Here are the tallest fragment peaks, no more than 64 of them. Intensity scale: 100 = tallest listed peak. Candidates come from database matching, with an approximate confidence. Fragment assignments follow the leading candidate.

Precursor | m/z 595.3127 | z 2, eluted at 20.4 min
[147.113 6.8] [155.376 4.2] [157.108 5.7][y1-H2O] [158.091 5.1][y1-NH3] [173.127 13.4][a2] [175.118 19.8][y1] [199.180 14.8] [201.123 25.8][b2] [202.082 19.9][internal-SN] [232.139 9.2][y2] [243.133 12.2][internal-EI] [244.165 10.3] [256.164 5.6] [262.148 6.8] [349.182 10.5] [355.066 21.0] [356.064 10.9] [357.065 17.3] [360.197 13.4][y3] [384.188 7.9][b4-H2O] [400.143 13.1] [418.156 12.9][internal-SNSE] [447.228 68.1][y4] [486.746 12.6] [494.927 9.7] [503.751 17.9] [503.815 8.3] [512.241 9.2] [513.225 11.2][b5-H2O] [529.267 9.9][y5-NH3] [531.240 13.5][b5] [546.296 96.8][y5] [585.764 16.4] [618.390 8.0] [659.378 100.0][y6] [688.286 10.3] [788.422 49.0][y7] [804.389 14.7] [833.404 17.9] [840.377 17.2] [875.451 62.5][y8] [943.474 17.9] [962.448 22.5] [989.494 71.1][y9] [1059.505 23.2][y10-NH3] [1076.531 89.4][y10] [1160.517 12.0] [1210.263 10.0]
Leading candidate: ISNSEIVSQGR
Reliability: secure, 99%
Not ruled out: -
Modifications: none; Calculated monoisotopic mass: 1188.6099 Da; Intensity explained: 69%; Bonds covered: 10 of 10; Protein match: Mitochondrial import receptor subunit TOM9-2 (TOM9-2, Q9FNC9); Residues: 22-32; Species: Arabidopsis thaliana

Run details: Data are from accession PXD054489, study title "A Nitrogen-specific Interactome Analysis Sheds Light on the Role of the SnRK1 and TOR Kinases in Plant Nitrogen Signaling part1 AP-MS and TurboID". organism=Arabidopsis thaliana. The study maps nitrogen-dependent interactomes of the SnRK1 and TOR kinase complexes in Arabidopsis PSB-D cell suspension cultures. Bait fusions were analysed by GSrhino affinity purification or TurboID proximity labeling, in triplicate, under 48 h nitrogen starvation or after 1 mM KNO3 repletion (15 min or 1 h), with wild-type or GFP-TurboID negative controls. The sample: strain: PSB-D cell culture; material: cell suspension culture cells. The protease used was trypsin. Spectra were acquired on Q Exactive.